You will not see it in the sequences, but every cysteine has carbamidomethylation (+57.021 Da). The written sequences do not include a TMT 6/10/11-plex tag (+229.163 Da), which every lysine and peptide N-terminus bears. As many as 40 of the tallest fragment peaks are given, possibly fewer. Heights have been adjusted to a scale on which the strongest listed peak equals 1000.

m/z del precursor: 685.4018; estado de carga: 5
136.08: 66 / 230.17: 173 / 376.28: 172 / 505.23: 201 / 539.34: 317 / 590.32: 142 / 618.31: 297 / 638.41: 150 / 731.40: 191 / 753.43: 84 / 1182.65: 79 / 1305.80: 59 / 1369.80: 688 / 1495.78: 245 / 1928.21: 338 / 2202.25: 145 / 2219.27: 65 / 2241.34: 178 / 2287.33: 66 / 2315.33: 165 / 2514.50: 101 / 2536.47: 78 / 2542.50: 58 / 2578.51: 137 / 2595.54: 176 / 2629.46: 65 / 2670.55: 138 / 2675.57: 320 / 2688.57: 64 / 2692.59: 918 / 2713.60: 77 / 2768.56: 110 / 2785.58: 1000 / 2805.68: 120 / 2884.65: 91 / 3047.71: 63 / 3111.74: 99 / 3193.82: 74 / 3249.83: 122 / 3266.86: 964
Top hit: DCILPPTRPTDKPLRLPLQDVYK
Conf.: firm, 99%
Alternatives: -
Calculated monoisotopic mass: 3421.9728 Da
Mass error: -0.1 ppm
Intensity explained: 73%
Bonds covered: 12 of 22
Residues the ladder does not order: D1-C2, P6-R8, P9-D11, K12-R15, L16-L18
Interpreted peaks: 376.28: y1; 539.34: y2; 638.41: y3; 753.43: y4; 1928.21: y12; 2241.34: y15; 2595.54: y18; 2692.59: y19; 2805.68: y20; 505.23: b2; 618.31: b3; 731.40: b4; 1182.65: b8; 1495.78: b11; 2219.27: b15; 2542.50: b18; 2670.55: b19; 2785.58: b20; 2884.65: b21; 3047.71: b22; 2578.51: y18-NH3; 2675.57: y19-NH3; 2202.25: b15-NH3; 2315.33: b16-NH3; 2768.56: b20-NH3; 590.32: a3; 2514.50: a18; 136.08: immonium Y; 230.17: tag ion

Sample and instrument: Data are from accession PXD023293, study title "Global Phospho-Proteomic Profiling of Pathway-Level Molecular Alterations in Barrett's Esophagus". Derived from Homo sapiens. Sample conditions: material: esophageal biopsy; multiplexed: Barrett's esophagus, paired adjacent normal and non-Barrett's control biopsies. Proteolytic enzyme: trypsin. The peptides were measured on Q Exactive HF-X. These are deconvoluted peaks, so an ion of higher charge, the precursor included, can appear at its 1+ m/z.